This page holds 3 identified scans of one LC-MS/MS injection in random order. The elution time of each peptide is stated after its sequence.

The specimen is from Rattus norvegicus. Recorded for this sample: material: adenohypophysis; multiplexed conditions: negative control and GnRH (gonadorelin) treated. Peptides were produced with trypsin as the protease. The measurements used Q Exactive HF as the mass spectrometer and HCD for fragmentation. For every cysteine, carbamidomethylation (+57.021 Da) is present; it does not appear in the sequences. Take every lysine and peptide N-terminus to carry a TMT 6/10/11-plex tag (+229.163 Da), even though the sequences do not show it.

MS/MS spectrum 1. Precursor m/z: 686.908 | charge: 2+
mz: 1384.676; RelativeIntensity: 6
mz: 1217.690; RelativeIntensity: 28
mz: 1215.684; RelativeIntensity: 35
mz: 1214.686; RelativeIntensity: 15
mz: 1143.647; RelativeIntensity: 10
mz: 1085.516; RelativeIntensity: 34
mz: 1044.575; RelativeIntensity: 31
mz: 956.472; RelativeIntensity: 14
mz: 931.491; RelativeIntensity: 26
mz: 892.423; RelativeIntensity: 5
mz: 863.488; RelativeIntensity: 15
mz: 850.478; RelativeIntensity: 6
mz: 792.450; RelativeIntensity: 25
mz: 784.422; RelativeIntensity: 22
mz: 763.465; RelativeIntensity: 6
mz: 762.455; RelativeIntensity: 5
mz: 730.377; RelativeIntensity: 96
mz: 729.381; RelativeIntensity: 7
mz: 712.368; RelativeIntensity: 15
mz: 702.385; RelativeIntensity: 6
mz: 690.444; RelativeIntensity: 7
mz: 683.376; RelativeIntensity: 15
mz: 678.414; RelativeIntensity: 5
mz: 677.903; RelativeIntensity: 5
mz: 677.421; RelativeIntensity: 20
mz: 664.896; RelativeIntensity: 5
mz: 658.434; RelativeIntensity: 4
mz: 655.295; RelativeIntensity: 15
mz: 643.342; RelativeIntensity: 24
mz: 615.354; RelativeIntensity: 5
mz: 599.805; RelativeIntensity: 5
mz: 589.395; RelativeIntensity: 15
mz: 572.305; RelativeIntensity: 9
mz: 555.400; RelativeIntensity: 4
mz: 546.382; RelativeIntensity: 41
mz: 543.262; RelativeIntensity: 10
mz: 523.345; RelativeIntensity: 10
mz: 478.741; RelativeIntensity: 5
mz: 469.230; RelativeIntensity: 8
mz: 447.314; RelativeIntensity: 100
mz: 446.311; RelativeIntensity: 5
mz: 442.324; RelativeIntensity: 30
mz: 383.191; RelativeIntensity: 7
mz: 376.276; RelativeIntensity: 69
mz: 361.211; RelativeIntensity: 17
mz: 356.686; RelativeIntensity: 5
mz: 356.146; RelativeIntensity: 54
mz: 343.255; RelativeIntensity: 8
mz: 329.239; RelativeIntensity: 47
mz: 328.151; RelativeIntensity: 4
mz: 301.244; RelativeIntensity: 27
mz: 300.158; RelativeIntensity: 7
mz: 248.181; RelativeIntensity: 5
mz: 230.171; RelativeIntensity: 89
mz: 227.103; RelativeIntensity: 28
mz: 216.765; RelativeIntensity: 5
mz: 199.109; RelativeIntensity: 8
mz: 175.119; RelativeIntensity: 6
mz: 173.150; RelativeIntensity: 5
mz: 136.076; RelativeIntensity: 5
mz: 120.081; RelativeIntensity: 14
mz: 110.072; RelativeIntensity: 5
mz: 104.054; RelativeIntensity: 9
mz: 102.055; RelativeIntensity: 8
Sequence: VLFTCFK (99%)
Peak labels:
mz: 1384.676; RelativeIntensity: 6; assignment: ?
mz: 1217.690; RelativeIntensity: 28; assignment: ?
mz: 1215.684; RelativeIntensity: 35; assignment: ?
mz: 1214.686; RelativeIntensity: 15; assignment: ?
mz: 1143.647; RelativeIntensity: 10; assignment: ?
mz: 1085.516; RelativeIntensity: 34; assignment: ?
mz: 1044.575; RelativeIntensity: 31; assignment: y6
mz: 956.472; RelativeIntensity: 14; assignment: ?
mz: 931.491; RelativeIntensity: 26; assignment: y5
mz: 892.423; RelativeIntensity: 5; assignment: ?
mz: 863.488; RelativeIntensity: 15; assignment: ?
mz: 850.478; RelativeIntensity: 6; assignment: b5
mz: 792.450; RelativeIntensity: 25; assignment: ?
mz: 784.422; RelativeIntensity: 22; assignment: y4
mz: 763.465; RelativeIntensity: 6; assignment: ?
mz: 762.455; RelativeIntensity: 5; assignment: ?
mz: 730.377; RelativeIntensity: 96; assignment: ?
mz: 729.381; RelativeIntensity: 7; assignment: ?
mz: 712.368; RelativeIntensity: 15; assignment: ?
mz: 702.385; RelativeIntensity: 6; assignment: ?
mz: 690.444; RelativeIntensity: 7; assignment: b4
mz: 683.376; RelativeIntensity: 15; assignment: y3
mz: 678.414; RelativeIntensity: 5; assignment: ?
mz: 677.903; RelativeIntensity: 5; assignment: parent-H2O 2+
mz: 677.421; RelativeIntensity: 20; assignment: ?
mz: 664.896; RelativeIntensity: 5; assignment: ?
mz: 658.434; RelativeIntensity: 4; assignment: ?
mz: 655.295; RelativeIntensity: 15; assignment: ?
mz: 643.342; RelativeIntensity: 24; assignment: ?
mz: 615.354; RelativeIntensity: 5; assignment: ?
mz: 599.805; RelativeIntensity: 5; assignment: ?
mz: 589.395; RelativeIntensity: 15; assignment: b3
mz: 572.305; RelativeIntensity: 9; assignment: ?
mz: 555.400; RelativeIntensity: 4; assignment: ?
mz: 546.382; RelativeIntensity: 41; assignment: ?
mz: 543.262; RelativeIntensity: 10; assignment: ?
mz: 523.345; RelativeIntensity: 10; assignment: y2
mz: 478.741; RelativeIntensity: 5; assignment: ?
mz: 469.230; RelativeIntensity: 8; assignment: ?
mz: 447.314; RelativeIntensity: 100; assignment: ?
mz: 446.311; RelativeIntensity: 5; assignment: ?
mz: 442.324; RelativeIntensity: 30; assignment: b2
mz: 383.191; RelativeIntensity: 7; assignment: ?
mz: 376.276; RelativeIntensity: 69; assignment: y1
mz: 361.211; RelativeIntensity: 17; assignment: ?
mz: 356.686; RelativeIntensity: 5; assignment: ?
mz: 356.146; RelativeIntensity: 54; assignment: ?
mz: 343.255; RelativeIntensity: 8; assignment: ?
mz: 329.239; RelativeIntensity: 47; assignment: b1
mz: 328.151; RelativeIntensity: 4; assignment: ?
mz: 301.244; RelativeIntensity: 27; assignment: a1
mz: 300.158; RelativeIntensity: 7; assignment: ?
mz: 248.181; RelativeIntensity: 5; assignment: ?
mz: 230.171; RelativeIntensity: 89; assignment: whole tag
mz: 227.103; RelativeIntensity: 28; assignment: ?
mz: 216.765; RelativeIntensity: 5; assignment: ?
mz: 199.109; RelativeIntensity: 8; assignment: ?
mz: 175.119; RelativeIntensity: 6; assignment: ?
mz: 173.150; RelativeIntensity: 5; assignment: ?
mz: 136.076; RelativeIntensity: 5; assignment: ?
mz: 120.081; RelativeIntensity: 14; assignment: immonium F
mz: 110.072; RelativeIntensity: 5; assignment: ?
mz: 104.054; RelativeIntensity: 9; assignment: ?
mz: 102.055; RelativeIntensity: 8; assignment: ?
Likely co-fragmented peptide: MPNASPEELADMVAK (3+), giving y2 (447.314); y3 (546.382); b3 (572.305); b4 (643.342); y4 (677.421); b5 (730.377); y5 (792.450); y6 (863.488); b7 (956.472); b8 (1085.516)
RT: 47.9 min

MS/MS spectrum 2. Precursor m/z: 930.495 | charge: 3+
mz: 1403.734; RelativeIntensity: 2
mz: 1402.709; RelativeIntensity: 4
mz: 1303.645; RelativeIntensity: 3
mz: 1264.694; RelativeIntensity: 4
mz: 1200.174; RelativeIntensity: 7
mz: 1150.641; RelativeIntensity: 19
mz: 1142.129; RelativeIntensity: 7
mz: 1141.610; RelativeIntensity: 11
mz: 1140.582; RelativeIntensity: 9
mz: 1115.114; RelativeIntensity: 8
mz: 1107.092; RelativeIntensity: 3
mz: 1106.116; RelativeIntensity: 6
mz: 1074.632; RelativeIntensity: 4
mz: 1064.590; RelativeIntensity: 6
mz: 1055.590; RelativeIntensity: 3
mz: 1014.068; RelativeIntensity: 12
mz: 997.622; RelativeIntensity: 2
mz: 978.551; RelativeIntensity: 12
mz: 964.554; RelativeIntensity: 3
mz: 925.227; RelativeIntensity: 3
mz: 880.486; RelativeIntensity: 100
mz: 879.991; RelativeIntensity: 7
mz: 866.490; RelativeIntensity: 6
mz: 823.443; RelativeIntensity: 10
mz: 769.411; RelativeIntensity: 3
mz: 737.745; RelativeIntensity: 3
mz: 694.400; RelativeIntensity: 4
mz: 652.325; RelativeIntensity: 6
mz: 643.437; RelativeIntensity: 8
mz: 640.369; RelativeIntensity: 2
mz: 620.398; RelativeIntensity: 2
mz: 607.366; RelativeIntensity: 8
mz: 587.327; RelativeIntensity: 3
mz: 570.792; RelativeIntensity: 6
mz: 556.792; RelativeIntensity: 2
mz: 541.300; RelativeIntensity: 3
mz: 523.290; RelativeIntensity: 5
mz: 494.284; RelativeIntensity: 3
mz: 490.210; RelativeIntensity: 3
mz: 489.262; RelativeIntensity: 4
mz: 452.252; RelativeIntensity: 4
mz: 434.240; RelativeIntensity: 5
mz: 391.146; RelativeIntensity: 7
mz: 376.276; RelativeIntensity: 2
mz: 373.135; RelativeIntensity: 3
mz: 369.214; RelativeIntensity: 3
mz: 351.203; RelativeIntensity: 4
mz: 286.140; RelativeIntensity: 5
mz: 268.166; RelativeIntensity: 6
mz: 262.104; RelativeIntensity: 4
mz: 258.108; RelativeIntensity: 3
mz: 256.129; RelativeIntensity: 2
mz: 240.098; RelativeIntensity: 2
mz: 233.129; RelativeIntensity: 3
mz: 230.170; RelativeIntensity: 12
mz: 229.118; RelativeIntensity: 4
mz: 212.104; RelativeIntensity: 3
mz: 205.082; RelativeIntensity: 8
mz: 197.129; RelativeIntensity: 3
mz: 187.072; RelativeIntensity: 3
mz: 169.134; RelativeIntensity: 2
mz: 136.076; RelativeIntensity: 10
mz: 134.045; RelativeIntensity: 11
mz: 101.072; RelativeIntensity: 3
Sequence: TYLSEGPYYVKPVATTAVEGAD (99%)
Peak labels:
mz: 1403.734; RelativeIntensity: 2; assignment: ?
mz: 1402.709; RelativeIntensity: 4; assignment: b10
mz: 1303.645; RelativeIntensity: 3; assignment: b9
mz: 1264.694; RelativeIntensity: 4; assignment: b19 2+
mz: 1200.174; RelativeIntensity: 7; assignment: b18 2+
mz: 1150.641; RelativeIntensity: 19; assignment: b17 2+
mz: 1142.129; RelativeIntensity: 7; assignment: b17-NH3 2+
mz: 1141.610; RelativeIntensity: 11; assignment: ?
mz: 1140.582; RelativeIntensity: 9; assignment: b8
mz: 1115.114; RelativeIntensity: 8; assignment: b16 2+
mz: 1107.092; RelativeIntensity: 3; assignment: ?
mz: 1106.116; RelativeIntensity: 6; assignment: b16-H2O 2+
mz: 1074.632; RelativeIntensity: 4; assignment: ?
mz: 1064.590; RelativeIntensity: 6; assignment: b15 2+
mz: 1055.590; RelativeIntensity: 3; assignment: b15-H2O 2+
mz: 1014.068; RelativeIntensity: 12; assignment: b14 2+
mz: 997.622; RelativeIntensity: 2; assignment: ?
mz: 978.551; RelativeIntensity: 12; assignment: b13 2+
mz: 964.554; RelativeIntensity: 3; assignment: ?
mz: 925.227; RelativeIntensity: 3; assignment: ?
mz: 880.486; RelativeIntensity: 100; assignment: b11 2+
mz: 879.991; RelativeIntensity: 7; assignment: ?
mz: 866.490; RelativeIntensity: 6; assignment: ?
mz: 823.443; RelativeIntensity: 10; assignment: b5
mz: 769.411; RelativeIntensity: 3; assignment: ?
mz: 737.745; RelativeIntensity: 3; assignment: ?
mz: 694.400; RelativeIntensity: 4; assignment: b4
mz: 652.325; RelativeIntensity: 6; assignment: ?
mz: 643.437; RelativeIntensity: 8; assignment: ?
mz: 640.369; RelativeIntensity: 2; assignment: ?
mz: 620.398; RelativeIntensity: 2; assignment: int. YVK
mz: 607.366; RelativeIntensity: 8; assignment: b3
mz: 587.327; RelativeIntensity: 3; assignment: ?
mz: 570.792; RelativeIntensity: 6; assignment: ?
mz: 556.792; RelativeIntensity: 2; assignment: ?
mz: 541.300; RelativeIntensity: 3; assignment: int. PVATTA
mz: 523.290; RelativeIntensity: 5; assignment: ?
mz: 494.284; RelativeIntensity: 3; assignment: b2
mz: 490.210; RelativeIntensity: 3; assignment: y5
mz: 489.262; RelativeIntensity: 4; assignment: ?
mz: 452.252; RelativeIntensity: 4; assignment: ?
mz: 434.240; RelativeIntensity: 5; assignment: ?
mz: 391.146; RelativeIntensity: 7; assignment: y4
mz: 376.276; RelativeIntensity: 2; assignment: ?
mz: 373.135; RelativeIntensity: 3; assignment: y4-H2O
mz: 369.214; RelativeIntensity: 3; assignment: int. PVAT
mz: 351.203; RelativeIntensity: 4; assignment: ?
mz: 286.140; RelativeIntensity: 5; assignment: int. VEG
mz: 268.166; RelativeIntensity: 6; assignment: int. PVA
mz: 262.104; RelativeIntensity: 4; assignment: y3
mz: 258.108; RelativeIntensity: 3; assignment: int. EGA
mz: 256.129; RelativeIntensity: 2; assignment: ?
mz: 240.098; RelativeIntensity: 2; assignment: int. EGA-H2O
mz: 233.129; RelativeIntensity: 3; assignment: ?
mz: 230.170; RelativeIntensity: 12; assignment: whole tag
mz: 229.118; RelativeIntensity: 4; assignment: int. VE
mz: 212.104; RelativeIntensity: 3; assignment: ?
mz: 205.082; RelativeIntensity: 8; assignment: y2
mz: 197.129; RelativeIntensity: 3; assignment: int. PV
mz: 187.072; RelativeIntensity: 3; assignment: y2-H2O
mz: 169.134; RelativeIntensity: 2; assignment: int. PV-CO
mz: 136.076; RelativeIntensity: 10; assignment: immonium Y
mz: 134.045; RelativeIntensity: 11; assignment: y1
mz: 101.072; RelativeIntensity: 3; assignment: ?
RT: 46.6 min

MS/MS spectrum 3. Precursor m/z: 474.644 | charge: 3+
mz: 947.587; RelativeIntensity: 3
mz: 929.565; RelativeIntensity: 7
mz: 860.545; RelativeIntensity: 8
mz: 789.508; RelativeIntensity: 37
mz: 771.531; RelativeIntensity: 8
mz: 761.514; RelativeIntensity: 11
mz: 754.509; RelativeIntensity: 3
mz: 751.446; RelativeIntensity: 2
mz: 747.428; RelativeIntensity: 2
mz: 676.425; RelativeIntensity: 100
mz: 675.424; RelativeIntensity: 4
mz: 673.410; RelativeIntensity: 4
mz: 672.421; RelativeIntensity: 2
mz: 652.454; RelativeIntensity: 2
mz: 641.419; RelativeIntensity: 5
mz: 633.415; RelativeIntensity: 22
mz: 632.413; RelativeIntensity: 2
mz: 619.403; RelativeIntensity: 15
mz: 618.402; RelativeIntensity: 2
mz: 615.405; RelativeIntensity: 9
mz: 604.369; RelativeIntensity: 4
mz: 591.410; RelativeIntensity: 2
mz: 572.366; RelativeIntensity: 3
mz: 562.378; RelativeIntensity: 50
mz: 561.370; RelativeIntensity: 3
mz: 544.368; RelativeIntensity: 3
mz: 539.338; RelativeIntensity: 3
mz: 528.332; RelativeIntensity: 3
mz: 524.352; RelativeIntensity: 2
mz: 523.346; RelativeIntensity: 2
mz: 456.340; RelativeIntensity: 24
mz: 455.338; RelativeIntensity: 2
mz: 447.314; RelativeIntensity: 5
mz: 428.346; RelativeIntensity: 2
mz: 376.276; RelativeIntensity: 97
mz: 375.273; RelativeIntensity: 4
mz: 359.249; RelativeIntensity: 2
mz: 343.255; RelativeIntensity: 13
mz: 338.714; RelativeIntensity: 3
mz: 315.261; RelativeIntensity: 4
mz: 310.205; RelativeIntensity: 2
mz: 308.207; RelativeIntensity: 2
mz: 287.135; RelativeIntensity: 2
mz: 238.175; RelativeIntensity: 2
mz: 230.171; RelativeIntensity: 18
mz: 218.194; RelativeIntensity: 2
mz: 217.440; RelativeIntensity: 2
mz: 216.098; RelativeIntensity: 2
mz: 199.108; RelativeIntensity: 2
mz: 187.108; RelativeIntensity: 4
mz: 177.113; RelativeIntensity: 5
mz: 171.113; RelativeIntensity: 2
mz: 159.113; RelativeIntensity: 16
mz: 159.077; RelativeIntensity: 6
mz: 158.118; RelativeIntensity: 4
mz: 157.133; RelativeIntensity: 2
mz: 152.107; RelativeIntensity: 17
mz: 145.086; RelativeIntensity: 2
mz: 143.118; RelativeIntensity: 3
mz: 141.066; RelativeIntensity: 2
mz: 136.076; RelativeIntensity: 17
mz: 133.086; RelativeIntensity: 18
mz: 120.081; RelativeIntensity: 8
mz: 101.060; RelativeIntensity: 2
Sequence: LLYGLASVK (99%)
Peak labels:
mz: 947.587; RelativeIntensity: 3; assignment: b7
mz: 929.565; RelativeIntensity: 7; assignment: b7-H2O
mz: 860.545; RelativeIntensity: 8; assignment: b6
mz: 789.508; RelativeIntensity: 37; assignment: b5
mz: 771.531; RelativeIntensity: 8; assignment: ?
mz: 761.514; RelativeIntensity: 11; assignment: a5
mz: 754.509; RelativeIntensity: 3; assignment: ?
mz: 751.446; RelativeIntensity: 2; assignment: ?
mz: 747.428; RelativeIntensity: 2; assignment: ?
mz: 676.425; RelativeIntensity: 100; assignment: b4
mz: 675.424; RelativeIntensity: 4; assignment: ?
mz: 673.410; RelativeIntensity: 4; assignment: ?
mz: 672.421; RelativeIntensity: 2; assignment: ?
mz: 652.454; RelativeIntensity: 2; assignment: ?
mz: 641.419; RelativeIntensity: 5; assignment: ?
mz: 633.415; RelativeIntensity: 22; assignment: y4
mz: 632.413; RelativeIntensity: 2; assignment: ?
mz: 619.403; RelativeIntensity: 15; assignment: b3
mz: 618.402; RelativeIntensity: 2; assignment: ?
mz: 615.405; RelativeIntensity: 9; assignment: y4-H2O
mz: 604.369; RelativeIntensity: 4; assignment: ?
mz: 591.410; RelativeIntensity: 2; assignment: a3
mz: 572.366; RelativeIntensity: 3; assignment: ?
mz: 562.378; RelativeIntensity: 50; assignment: y3
mz: 561.370; RelativeIntensity: 3; assignment: ?
mz: 544.368; RelativeIntensity: 3; assignment: y3-H2O
mz: 539.338; RelativeIntensity: 3; assignment: ?
mz: 528.332; RelativeIntensity: 3; assignment: ?
mz: 524.352; RelativeIntensity: 2; assignment: ?
mz: 523.346; RelativeIntensity: 2; assignment: ?
mz: 456.340; RelativeIntensity: 24; assignment: b2
mz: 455.338; RelativeIntensity: 2; assignment: ?
mz: 447.314; RelativeIntensity: 5; assignment: ?
mz: 428.346; RelativeIntensity: 2; assignment: a2
mz: 376.276; RelativeIntensity: 97; assignment: y1
mz: 375.273; RelativeIntensity: 4; assignment: ?
mz: 359.249; RelativeIntensity: 2; assignment: y1-NH3
mz: 343.255; RelativeIntensity: 13; assignment: b1
mz: 338.714; RelativeIntensity: 3; assignment: ?
mz: 315.261; RelativeIntensity: 4; assignment: a1
mz: 310.205; RelativeIntensity: 2; assignment: ?
mz: 308.207; RelativeIntensity: 2; assignment: y4-H2O 2+
mz: 287.135; RelativeIntensity: 2; assignment: ?
mz: 238.175; RelativeIntensity: 2; assignment: y2 2+
mz: 230.171; RelativeIntensity: 18; assignment: whole tag
mz: 218.194; RelativeIntensity: 2; assignment: ?
mz: 217.440; RelativeIntensity: 2; assignment: ?
mz: 216.098; RelativeIntensity: 2; assignment: ?
mz: 199.108; RelativeIntensity: 2; assignment: ?
mz: 187.108; RelativeIntensity: 4; assignment: int. SV
mz: 177.113; RelativeIntensity: 5; assignment: ?
mz: 171.113; RelativeIntensity: 2; assignment: int. GL
mz: 159.113; RelativeIntensity: 16; assignment: int. SV-CO
mz: 159.077; RelativeIntensity: 6; assignment: int. AS
mz: 158.118; RelativeIntensity: 4; assignment: ?
mz: 157.133; RelativeIntensity: 2; assignment: ?
mz: 152.107; RelativeIntensity: 17; assignment: ?
mz: 145.086; RelativeIntensity: 2; assignment: ?
mz: 143.118; RelativeIntensity: 3; assignment: int. GL-CO
mz: 141.066; RelativeIntensity: 2; assignment: int. AS-H2O
mz: 136.076; RelativeIntensity: 17; assignment: immonium Y
mz: 133.086; RelativeIntensity: 18; assignment: ?
mz: 120.081; RelativeIntensity: 8; assignment: ?
mz: 101.060; RelativeIntensity: 2; assignment: ?
RT: 48.4 min